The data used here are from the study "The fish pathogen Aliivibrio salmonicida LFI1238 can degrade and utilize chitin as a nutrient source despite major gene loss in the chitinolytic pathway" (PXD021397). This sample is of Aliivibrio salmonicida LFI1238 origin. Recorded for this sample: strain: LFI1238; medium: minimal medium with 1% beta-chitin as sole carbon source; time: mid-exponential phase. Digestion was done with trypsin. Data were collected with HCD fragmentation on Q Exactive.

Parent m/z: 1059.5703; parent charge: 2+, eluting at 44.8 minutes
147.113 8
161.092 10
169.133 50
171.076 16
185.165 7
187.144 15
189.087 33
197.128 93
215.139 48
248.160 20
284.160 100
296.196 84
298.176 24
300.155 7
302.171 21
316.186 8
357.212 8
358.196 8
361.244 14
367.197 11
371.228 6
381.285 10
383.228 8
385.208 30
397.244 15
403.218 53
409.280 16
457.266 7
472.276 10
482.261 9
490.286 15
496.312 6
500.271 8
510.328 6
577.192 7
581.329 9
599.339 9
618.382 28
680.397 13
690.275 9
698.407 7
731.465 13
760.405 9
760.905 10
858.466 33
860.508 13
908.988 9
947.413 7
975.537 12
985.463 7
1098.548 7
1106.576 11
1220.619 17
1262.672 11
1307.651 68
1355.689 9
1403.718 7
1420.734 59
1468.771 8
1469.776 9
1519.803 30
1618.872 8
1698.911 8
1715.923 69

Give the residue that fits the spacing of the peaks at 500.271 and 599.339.
Measured gap 99.068 versus residue mass 99.068: a match to valine (V).

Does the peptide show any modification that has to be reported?
Negative.

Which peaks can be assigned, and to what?
y1 (147.11), y2 (248.16), y3 (361.24), y4 (490.29), y5 (618.38), y6 (731.47), y7 (860.51), y8 (975.54), y9 (1106.58), y10 (1220.62), y11 (1307.65), y12 (1420.73), y13 (1519.80), y13^2 (760.41), y14 (1618.87), y15 (1715.92), y15^2 (858.47), y16^2 (908.99), b2 (189.09), b3 (302.17), b4 (403.22), b5 (500.27), b6 (599.34), b7 (698.41), y4-H2O (472.28), y12-NH3 (1403.72), y15-NH3 (1698.91), b2-H2O (171.08), b3-H2O (284.16), b4-H2O (385.21), b5-H2O (482.26), b6-H2O (581.33), b7-H2O (680.40), a2 (161.09), internal PV-CO (169.13), internal TL-CO (187.14), internal PV (197.13), internal TL (215.14), internal PVV (296.20), internal TPV (298.18), internal TLT (316.19), internal EIK (371.23), internal TPVV (397.24), internal PVVI (409.28), internal PVVIS (496.31), y13^2+i (760.91)

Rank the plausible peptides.
1) STLTPVVISNMDEIKELTK (high)